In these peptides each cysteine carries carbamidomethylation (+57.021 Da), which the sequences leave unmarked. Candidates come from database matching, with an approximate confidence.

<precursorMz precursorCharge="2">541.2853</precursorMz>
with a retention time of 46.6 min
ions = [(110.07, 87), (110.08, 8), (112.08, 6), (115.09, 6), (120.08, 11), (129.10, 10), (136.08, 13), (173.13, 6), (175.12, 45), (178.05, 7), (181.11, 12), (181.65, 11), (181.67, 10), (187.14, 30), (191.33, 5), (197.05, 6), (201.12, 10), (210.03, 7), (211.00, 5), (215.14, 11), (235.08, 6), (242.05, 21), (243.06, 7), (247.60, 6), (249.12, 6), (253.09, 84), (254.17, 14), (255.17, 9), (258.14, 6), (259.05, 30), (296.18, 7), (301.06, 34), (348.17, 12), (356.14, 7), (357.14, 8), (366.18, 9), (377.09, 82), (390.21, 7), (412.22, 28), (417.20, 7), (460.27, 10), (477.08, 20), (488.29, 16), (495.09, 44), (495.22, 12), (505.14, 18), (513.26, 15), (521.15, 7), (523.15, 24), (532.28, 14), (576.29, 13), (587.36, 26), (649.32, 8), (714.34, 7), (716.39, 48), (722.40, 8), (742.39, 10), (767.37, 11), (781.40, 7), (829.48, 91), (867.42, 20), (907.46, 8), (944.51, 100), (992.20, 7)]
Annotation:
  175.12 y1
  488.29 y4
  587.36 y5
  716.39 y6
  829.48 y7
  944.51 y8
  253.09 b2
  366.18 b3
  495.22 b4
  907.46 b8
  235.08 b2-H2O
  348.17 b3-H2O
  532.28 precursor-H2O++
  110.07 immonium H
Proposed sequence: HDIEVVVDR
Probability correct: 99%
Precursor error: -0.3 ppm
Protein match: UvrABC system protein A (uvrA, P9WQK7)
Taxon: Mycobacterium tuberculosis
Order not fixed by the main ion series: V6-D8

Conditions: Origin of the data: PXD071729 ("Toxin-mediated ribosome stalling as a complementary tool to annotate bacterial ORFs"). Species sampled: Mycobacterium tuberculosis H37Rv. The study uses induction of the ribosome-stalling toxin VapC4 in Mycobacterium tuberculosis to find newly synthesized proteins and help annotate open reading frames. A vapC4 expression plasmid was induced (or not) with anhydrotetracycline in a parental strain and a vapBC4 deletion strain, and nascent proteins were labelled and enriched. Digestion: trypsin. Instrument = Orbitrap Eclipse.